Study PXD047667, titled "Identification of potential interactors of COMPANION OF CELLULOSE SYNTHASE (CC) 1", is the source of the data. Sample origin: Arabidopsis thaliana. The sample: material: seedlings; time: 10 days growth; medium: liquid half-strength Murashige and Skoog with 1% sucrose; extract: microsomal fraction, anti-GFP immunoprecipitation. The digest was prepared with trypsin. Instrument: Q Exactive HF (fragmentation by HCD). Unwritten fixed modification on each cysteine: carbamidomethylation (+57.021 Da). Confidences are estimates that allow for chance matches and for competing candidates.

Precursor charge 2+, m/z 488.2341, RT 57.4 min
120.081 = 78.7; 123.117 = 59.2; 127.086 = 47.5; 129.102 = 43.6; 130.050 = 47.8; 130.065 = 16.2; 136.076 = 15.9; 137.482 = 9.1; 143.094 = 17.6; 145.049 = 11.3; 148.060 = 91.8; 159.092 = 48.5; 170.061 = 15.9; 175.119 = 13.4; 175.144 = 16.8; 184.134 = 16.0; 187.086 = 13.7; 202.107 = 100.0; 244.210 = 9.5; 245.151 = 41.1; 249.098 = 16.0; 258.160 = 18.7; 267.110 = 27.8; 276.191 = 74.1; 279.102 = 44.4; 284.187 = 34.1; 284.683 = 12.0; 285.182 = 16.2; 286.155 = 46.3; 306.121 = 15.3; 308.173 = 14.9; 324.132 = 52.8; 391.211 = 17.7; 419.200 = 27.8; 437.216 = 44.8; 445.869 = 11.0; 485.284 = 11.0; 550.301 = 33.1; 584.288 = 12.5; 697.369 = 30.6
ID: EHGLIFME
Conf.: 0.99
Chemical formula: C44H66N10O13S | Share of listed intensity explained: 39% | Backbone bonds with an ion: 6 of 7 | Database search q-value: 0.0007 | Observed mass: 974.454 Da | Cleavage: one end was not made by the enzyme | Order not shown by the fragments: E1-H2
Annotation:
120.081 = 78.7 <imm. F>; 123.117 = 59.2 <none>; 127.086 = 47.5 <none>; 129.102 = 43.6 <none>; 130.050 = 47.8 <y1-H2O>; 130.065 = 16.2 <none>; 136.076 = 15.9 <none>; 137.482 = 9.1 <none>; 143.094 = 17.6 <none>; 145.049 = 11.3 <none>; 148.060 = 91.8 <y1>; 159.092 = 48.5 <none>; 170.061 = 15.9 <none>; 175.119 = 13.4 <none>; 175.144 = 16.8 <none>; 184.134 = 16.0 <none>; 187.086 = 13.7 <none>; 202.107 = 100.0 <none>; 244.210 = 9.5 <none>; 245.151 = 41.1 <none>; 249.098 = 16.0 <b2-H2O>; 258.160 = 18.7 <none>; 267.110 = 27.8 <b2>; 276.191 = 74.1 <none>; 279.102 = 44.4 <y2>; 284.187 = 34.1 <none>; 284.683 = 12.0 <none>; 285.182 = 16.2 <none>; 286.155 = 46.3 <none>; 306.121 = 15.3 <b3-H2O>; 308.173 = 14.9 <internal HGL>; 324.132 = 52.8 <b3>; 391.211 = 17.7 <none>; 419.200 = 27.8 <none>; 437.216 = 44.8 <b4>; 445.869 = 11.0 <none>; 485.284 = 11.0 <none>; 550.301 = 33.1 <b5>; 584.288 = 12.5 <none>; 697.369 = 30.6 <b6>